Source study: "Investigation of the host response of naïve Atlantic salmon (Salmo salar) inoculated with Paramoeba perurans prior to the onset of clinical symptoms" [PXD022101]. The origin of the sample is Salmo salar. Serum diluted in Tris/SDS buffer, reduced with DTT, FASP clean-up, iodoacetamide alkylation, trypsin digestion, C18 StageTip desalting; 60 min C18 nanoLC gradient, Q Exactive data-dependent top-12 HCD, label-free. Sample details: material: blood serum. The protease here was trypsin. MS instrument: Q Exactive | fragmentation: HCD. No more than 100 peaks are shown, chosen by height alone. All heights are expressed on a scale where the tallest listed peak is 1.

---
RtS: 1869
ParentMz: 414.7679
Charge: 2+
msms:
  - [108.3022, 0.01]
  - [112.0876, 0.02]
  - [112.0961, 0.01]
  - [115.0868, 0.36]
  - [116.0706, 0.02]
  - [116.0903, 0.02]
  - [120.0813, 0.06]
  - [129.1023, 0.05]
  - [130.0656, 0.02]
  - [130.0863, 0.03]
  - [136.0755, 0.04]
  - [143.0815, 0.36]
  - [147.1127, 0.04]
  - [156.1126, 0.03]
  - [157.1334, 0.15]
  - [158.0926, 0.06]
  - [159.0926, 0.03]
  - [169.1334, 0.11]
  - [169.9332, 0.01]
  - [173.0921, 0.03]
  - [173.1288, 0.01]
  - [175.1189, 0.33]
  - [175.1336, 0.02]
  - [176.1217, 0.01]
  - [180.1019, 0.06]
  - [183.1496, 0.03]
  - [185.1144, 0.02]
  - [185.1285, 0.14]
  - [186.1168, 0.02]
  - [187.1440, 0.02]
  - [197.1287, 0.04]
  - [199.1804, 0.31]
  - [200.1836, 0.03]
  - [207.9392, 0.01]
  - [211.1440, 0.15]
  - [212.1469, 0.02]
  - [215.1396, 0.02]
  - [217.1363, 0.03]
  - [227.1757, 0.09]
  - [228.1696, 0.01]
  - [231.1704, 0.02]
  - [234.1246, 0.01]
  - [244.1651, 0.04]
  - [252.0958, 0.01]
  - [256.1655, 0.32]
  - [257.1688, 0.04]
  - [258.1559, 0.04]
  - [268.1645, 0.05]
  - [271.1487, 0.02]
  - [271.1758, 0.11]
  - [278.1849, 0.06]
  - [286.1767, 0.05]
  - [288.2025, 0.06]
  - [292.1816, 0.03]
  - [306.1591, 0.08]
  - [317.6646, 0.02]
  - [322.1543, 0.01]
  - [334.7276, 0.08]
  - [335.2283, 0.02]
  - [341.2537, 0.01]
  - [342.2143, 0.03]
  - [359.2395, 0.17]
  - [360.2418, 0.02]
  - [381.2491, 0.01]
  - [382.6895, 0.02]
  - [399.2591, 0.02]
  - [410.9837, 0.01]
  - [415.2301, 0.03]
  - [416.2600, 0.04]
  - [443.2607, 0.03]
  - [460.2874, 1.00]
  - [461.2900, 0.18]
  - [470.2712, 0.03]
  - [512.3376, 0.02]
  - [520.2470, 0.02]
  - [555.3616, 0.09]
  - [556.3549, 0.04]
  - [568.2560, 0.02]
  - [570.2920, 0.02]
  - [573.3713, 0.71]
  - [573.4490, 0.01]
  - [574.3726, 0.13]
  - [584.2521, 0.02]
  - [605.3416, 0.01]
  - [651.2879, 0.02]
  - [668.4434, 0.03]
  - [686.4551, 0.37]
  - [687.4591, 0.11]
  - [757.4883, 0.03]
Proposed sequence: AALLTALR
Probability correct: 0.70
Runners-up: AALITALR, probability 0.25
The sequence fits with Ile and with Leu.
Measured neutral mass: 827.521 Da
Fragment matches for the first candidate:
112.0876,imm(R-NH3)
115.0868,a2
116.0903,a2 isotope
143.0815,b2
157.1334,int. AL-CO
158.0926,y1-NH3
173.0921,int. TA
175.1189,y1
176.1217,y1 isotope
185.1285,int. AL
187.1440,int. LT-CO
197.1287,int. LT-H2O
199.1804,int. LL-CO
200.1836,int. LL-CO isotope
215.1396,int. LT
227.1757,int. LL
228.1696,a3
256.1655,b3
257.1688,b3 isotope
268.1645,int. LTA-H2O
271.1758,y2-NH3
278.1849,y5-H2O++
286.1767,int. LTA
288.2025,y2
334.7276,y6-H2O++
335.2283,y6-H2O++ isotope
342.2143,y3-NH3
359.2395,y3
360.2418,y3 isotope
399.2591,int. ALLT
443.2607,y4-NH3
460.2874,y4
461.2900,y4 isotope
555.3616,y5-H2O
573.3713,y5
574.3726,y5 isotope
668.4434,y6-H2O
686.4551,y6
687.4591,y6 isotope
757.4883,y7